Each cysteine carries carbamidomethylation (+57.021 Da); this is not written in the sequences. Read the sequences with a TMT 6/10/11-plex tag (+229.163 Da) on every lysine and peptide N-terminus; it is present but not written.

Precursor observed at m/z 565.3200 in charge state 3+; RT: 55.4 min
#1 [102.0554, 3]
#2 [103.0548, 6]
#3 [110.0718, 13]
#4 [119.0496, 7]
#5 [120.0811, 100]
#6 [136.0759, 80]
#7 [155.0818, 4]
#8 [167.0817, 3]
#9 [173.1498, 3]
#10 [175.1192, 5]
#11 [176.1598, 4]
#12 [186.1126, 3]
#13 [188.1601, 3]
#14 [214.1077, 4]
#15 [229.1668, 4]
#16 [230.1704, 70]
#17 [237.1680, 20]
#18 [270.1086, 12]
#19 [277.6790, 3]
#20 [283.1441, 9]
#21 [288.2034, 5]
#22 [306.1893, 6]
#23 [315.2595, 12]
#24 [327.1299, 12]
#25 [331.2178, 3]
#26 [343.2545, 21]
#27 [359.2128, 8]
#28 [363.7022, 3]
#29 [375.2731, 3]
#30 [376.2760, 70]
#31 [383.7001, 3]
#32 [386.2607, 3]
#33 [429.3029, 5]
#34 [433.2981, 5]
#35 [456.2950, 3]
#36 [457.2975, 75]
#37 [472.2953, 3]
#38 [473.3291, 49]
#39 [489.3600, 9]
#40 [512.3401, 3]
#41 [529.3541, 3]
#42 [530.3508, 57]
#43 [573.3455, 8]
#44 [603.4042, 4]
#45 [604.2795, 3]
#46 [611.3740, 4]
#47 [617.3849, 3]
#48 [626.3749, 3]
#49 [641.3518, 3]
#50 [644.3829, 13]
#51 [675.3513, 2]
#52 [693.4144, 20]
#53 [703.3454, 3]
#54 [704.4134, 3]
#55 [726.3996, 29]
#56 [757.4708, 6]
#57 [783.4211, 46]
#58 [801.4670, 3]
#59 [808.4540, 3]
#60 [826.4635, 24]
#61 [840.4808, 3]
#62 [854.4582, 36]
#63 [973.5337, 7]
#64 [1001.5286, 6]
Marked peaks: [(376.28, "y1"), (473.33, "y2"), (237.17, "y2++"), (530.35, "y3"), (693.41, "y4"), (840.48, "y5"), (343.25, "b1"), (457.30, "b2"), (611.37, "b4"), (726.40, "b5"), (783.42, "b6"), (854.46, "b7"), (1001.53, "b8"), (512.34, "y3-H2O"), (315.26, "a1"), (429.30, "a2"), (826.46, "a7"), (973.53, "a8"), (155.08, "int(PG)"), (270.11, "int(PGD)"), (327.13, "int(PGDG)"), (120.08, "imm F"), (136.08, "imm Y"), (230.17, "cleaved tag")]
Possible peptides:
#1 INPGDGAFYGPK (low, 50%)
#2 LNPGDGAFYGPK (low, 50%)
The I/L forms fit the peaks equally well.
Observed mass: 1692.938 Da

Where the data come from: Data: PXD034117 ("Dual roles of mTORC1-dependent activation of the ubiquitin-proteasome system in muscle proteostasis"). Taxonomy: Mus musculus. Conditions of this sample: material: skeletal muscle. Digest: trypsin. The instrument used was Q Exactive HF.